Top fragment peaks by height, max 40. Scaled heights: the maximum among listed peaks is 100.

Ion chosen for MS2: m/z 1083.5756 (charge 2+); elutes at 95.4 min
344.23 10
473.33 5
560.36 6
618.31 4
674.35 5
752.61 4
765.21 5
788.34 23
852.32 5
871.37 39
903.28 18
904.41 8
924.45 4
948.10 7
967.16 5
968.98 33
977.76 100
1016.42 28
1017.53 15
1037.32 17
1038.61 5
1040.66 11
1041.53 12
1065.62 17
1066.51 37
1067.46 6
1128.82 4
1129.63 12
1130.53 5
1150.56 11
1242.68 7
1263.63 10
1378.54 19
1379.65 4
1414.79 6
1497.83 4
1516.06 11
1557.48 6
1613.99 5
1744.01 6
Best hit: LVPLLDTGDIIIDGGNSEYR(+6) (99%)
PTMs: a heavy SILAC label on R20
Source protein: 6-phosphogluconate dehydrogenase, decarboxylating (Pgd, Q9DCD0)
Protein's organism: Mus musculus
Peaks accounted for:
mz,ion
344.23,y2
473.33,y3
560.36,y4
674.35,y5
788.34,y7
903.28,y8
1016.42,y9
1129.63,y10
1242.68,y11
1414.79,y13
1744.01,y16
977.76,y18^2+
752.61,b7
924.45,b9
1037.32,b10
1150.56,b11
1263.63,b12
1378.54,b13
1497.83,y14-H2O
904.41,y8 iso1
1017.53,y9 iso1
1130.53,y10 iso1
1379.65,b13 iso1

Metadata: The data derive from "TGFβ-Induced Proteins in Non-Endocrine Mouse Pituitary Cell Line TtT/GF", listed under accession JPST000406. This one is from Mus musculus. Recorded for this sample: strain: TtT/GF; material: cultured cells; silac mix: vehicle (light) and SB431542 TGFβ receptor I inhibitor (heavy); fraction: fraction 1. Digested with trypsin. Mass spectrometer used: LTQ Orbitrap. Fragment tolerance: 0.5 m/z.